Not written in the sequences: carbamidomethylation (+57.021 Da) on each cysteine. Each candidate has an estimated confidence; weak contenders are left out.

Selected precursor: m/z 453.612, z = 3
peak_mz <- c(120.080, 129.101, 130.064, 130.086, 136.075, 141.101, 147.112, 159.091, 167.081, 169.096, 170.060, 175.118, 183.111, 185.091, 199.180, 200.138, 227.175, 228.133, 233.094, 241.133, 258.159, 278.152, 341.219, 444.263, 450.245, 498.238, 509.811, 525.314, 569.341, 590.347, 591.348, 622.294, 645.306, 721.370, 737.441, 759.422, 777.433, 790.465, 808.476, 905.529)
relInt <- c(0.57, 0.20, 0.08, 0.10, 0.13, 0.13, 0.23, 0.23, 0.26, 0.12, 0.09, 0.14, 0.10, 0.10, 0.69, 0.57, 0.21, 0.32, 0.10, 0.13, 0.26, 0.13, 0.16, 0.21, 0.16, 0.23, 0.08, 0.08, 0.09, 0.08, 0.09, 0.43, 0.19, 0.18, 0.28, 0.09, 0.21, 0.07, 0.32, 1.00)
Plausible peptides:
1) LLNLPASLRPHK | 99%
Chemical formula: C62H107N19O15
Calculated mass: 1357.8194 Da
Share of listed intensity explained: 41%
Cleavages seen: 6 of 11
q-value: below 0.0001
Protein: Trafficking protein particle complex subunit 9 (TRAPPC9, Q96Q05)
Location: 545-556
Protein's organism: Homo sapiens
Order not fixed by the main ion series: S7-H11
Explained peaks:
129.101,y1-H2O
130.086,y1-NH3
147.112,y1
199.180,a2
227.175,b2
341.219,b3
444.263,y8-H2O^2
509.811,y9^2
525.314,int(PASLR)
737.441,y6
790.465,y7-H2O
808.476,y7
905.529,y8

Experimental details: The specimen is from Homo sapiens. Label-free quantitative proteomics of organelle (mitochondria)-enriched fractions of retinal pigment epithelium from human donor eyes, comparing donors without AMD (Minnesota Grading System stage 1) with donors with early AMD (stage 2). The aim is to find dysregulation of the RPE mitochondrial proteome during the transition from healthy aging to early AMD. Experimental condition: material: retinal pigment epithelium, organelle-enriched fraction; clinical group: no AMD (Minnesota Grading System stage 1). Protein cleavage by trypsin. The data come from Orbitrap Fusion Lumos.